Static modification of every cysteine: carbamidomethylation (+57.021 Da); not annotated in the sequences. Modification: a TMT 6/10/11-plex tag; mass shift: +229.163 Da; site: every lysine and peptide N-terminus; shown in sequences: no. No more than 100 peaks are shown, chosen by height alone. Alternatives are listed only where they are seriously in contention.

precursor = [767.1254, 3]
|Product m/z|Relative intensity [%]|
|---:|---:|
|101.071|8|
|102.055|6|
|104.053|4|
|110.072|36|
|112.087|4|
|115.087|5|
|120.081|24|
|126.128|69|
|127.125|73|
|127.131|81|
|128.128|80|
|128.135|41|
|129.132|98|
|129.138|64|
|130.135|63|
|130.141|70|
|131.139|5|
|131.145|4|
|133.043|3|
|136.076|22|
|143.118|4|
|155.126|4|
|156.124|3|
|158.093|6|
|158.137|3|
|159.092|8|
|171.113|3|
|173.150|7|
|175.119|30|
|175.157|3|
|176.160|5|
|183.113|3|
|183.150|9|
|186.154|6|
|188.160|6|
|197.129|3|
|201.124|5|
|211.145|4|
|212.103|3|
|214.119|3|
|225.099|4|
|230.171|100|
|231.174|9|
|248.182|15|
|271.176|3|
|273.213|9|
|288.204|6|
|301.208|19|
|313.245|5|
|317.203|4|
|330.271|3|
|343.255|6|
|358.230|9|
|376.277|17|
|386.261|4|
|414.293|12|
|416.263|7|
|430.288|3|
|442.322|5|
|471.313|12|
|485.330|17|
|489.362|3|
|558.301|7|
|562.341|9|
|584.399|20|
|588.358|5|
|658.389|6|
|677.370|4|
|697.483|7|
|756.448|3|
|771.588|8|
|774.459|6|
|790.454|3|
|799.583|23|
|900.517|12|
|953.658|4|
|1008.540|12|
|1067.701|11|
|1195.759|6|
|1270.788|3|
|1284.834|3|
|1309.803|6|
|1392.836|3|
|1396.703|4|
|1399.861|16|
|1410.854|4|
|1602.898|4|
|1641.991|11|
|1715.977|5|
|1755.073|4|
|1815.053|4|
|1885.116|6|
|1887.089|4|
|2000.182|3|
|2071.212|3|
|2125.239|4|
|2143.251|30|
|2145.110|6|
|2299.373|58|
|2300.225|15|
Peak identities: 101.071 immonium Q, 102.055 immonium E, 112.087 immonium R-NH3, 126.128 reporter ion, 127.125 reporter ion, 127.131 reporter ion, 128.128 reporter ion, 128.135 reporter ion, 129.132 reporter ion, 129.138 reporter ion, 130.135 reporter ion, 130.141 reporter ion, 131.139 reporter ion, 131.145 reporter ion, 158.093 y1-NH3, 175.119 y1, 230.171 intact tag, 231.174 intact tag M+1, 271.176 y2-NH3, 273.213 a1, 288.204 y2, 301.208 b1, 414.293 b2, 416.263 y3, 485.330 b3, 584.399 b4, 588.358 int. TEK, 658.389 y5, 697.483 b5, 900.517 y7, 1284.834 b8, 1399.861 b9, 1602.898 y11, 1641.991 b11, 1715.977 y12, 1755.073 b12, 1815.053 y13, 2299.373 parent
Ranking:
  ALAVLTEKDLELEQLR (almost certain, 99%)
Modified residues: only the fixed ones
Theoretical neutral mass: 2298.3564 Da
Intensity explained: 70%
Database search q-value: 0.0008
Protein: GRIP and coiled-coil domain-containing protein 1 (GCC1, Q96CN9)
Residues: 592-607
Taxon: Homo sapiens
Neutral mass: 2298.354 Da
Residues whose order the peaks leave open: T6-K8, L10-E11

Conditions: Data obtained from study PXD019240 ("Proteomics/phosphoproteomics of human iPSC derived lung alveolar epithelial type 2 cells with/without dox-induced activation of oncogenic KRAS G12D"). In terms of species, the sample is from Homo sapiens. Sample conditions: strain: iPSC line with NKX2-1 GFP and SFTPC tdTomato reporters; material: iPSC-derived alveolar epithelial type 2 cells; genotype: doxycycline-inducible KRAS G12D in AAVS1; extract: whole proteome; tmt mix: doxycycline vs vehicle. Digestion: trypsin. Note that the instrument was Q Exactive HF-X. Multiply charged fragments may be listed at their singly charged m/z, since the data were charge-deconvoluted.